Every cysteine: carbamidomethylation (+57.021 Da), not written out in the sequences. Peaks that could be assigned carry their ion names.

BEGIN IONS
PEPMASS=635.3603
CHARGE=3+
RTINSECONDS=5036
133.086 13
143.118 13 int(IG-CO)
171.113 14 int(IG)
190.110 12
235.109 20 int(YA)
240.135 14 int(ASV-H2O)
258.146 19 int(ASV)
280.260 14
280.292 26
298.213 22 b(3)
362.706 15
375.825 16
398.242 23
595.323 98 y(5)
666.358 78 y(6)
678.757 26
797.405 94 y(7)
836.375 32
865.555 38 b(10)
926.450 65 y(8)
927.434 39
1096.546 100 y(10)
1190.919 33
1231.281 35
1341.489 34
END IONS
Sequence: LAIIGGGIIGLEMASVYAR
Match probability: 0.90
Mods: none | Precursor mass error: -0.5 ppm | Intensity explained: 64% | Cleavages seen: 7 of 18 | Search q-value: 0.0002 | Source protein: Dihydrolipoyl dehydrogenase (LPD1, Q59RQ6) | Protein positions: 201-219 | Precursor neutral mass: 1903.059 Da | Order taken from the database: L1-I3, I4-I9, S15-R19

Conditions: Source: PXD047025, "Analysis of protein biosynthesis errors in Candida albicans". Taxon: Candida albicans. The sample: strain: T0; genotype: wild type; material: cells; medium: YPD; time: exponential phase (OD 1.0-1.5). The protease used was trypsin. Acquisition was done on Q Exactive.